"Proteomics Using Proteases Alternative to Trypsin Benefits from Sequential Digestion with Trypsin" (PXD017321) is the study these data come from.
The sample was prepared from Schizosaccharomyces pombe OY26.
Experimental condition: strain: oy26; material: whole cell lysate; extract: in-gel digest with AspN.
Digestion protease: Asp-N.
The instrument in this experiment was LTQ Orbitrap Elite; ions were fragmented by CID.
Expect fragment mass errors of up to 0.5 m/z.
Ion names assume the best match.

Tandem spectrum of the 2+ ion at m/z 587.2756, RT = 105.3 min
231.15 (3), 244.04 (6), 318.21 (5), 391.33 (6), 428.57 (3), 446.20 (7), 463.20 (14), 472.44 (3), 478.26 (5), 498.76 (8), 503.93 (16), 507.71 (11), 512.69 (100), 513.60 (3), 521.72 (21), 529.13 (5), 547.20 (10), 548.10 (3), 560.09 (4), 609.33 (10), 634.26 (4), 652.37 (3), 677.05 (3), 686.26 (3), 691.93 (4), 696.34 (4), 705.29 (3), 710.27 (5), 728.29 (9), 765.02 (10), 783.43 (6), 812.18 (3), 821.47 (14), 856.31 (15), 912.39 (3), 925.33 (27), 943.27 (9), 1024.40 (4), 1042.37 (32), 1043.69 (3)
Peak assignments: y2 +VI (231.15) | y3 +S (318.21) | y4 +Q (446.20) | y5 +Y (609.33) | y6 +S (696.34) | y7 +S (783.43) | b2 +DQ (244.04) | b3 +F (391.33) | b4 +S (478.26) | b6 +SY (728.29) | b7 +Q (856.31) | b8 +S (943.27) | b9 +V (1042.37) | y8-H2O (912.39) | b5-H2O (547.20) | b6-H2O (710.27) | b8-H2O (925.33) | b9-H2O (1024.40)
Match: DQFSSYQSVI (prob. 99%)
PTMs: none
Precursor error: +1.4 ppm
Intensity explained: 41%
Bond coverage: 8 of 9
Protein match: 1,3-beta-glucanosyltransferase gas2 (gas2, Q9USU5)
Species: Schizosaccharomyces pombe
Observed mass: 1172.537 Da
Order not shown by the fragments: D1-Q2